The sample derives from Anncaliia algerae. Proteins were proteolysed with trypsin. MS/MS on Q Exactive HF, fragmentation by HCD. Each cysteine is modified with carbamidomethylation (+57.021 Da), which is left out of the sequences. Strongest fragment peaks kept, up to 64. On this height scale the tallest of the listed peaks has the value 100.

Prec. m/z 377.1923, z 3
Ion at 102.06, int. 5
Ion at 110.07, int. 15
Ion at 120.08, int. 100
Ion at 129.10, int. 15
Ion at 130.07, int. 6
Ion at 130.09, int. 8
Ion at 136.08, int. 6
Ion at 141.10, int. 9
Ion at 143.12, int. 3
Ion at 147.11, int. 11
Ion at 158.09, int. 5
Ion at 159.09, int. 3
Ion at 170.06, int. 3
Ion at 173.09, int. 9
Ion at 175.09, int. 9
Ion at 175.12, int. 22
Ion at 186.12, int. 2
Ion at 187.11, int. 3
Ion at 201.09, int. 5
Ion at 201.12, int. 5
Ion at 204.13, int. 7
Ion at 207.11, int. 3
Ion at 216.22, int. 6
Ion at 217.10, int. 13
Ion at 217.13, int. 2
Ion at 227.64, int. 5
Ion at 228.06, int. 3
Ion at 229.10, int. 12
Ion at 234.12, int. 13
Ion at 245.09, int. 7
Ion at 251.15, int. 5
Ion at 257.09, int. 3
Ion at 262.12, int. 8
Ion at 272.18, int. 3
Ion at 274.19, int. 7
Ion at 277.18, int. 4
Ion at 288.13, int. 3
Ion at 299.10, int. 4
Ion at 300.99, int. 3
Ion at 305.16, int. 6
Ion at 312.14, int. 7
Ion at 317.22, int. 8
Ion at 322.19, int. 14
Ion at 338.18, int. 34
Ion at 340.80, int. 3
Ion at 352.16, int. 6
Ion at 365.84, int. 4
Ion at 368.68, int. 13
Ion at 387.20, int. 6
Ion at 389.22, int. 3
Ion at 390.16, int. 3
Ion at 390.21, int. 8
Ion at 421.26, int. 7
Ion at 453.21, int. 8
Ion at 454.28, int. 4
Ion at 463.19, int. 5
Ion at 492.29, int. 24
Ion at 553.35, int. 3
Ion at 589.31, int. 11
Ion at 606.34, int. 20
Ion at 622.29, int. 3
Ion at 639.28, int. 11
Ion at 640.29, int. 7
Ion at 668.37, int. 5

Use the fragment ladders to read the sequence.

Neutral mass 1128.555 Da (precursor m/z 377.1923, 3+).

y series | from C-terminus | start H2O + H+ (19.018):
y1 147.11: +128.09 = K
y2 204.13: +57.02 = G
y3 317.22: +113.09 = L/I
y4 454.28: +137.06 = H
y5 553.35: +99.07 = V
y6 668.37: +115.02 = D
MH+ exceeds the last y ion by 461.19, corresponding to a gap, left open

Result: <461.19>DVHLGK, incomplete where a mass is shown. L is written for L/I.

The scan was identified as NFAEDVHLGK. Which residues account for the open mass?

461.19 Da is NFAE, whose residues add up to 461.191.
The whole peptide comes to 1128.556 Da, against 1128.555 measured.

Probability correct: 99%
Annotated peaks:
m/z 147.11: y1
m/z 204.13: y2
m/z 317.22: y3
m/z 454.28: y4
m/z 227.64: y4++
m/z 553.35: y5
m/z 277.18: y5++
m/z 668.37: y6
m/z 262.12: b2
m/z 129.10: y1-H2O
m/z 130.09: y1-NH3
m/z 186.12: y2-H2O
m/z 187.11: y2-NH3
m/z 390.21: y7-H2O++
m/z 245.09: b2-NH3
m/z 234.12: a2
m/z 305.16: a3
m/z 352.16: internal-DVH
m/z 102.06: E immonium
m/z 110.07: H immonium
m/z 120.08: F immonium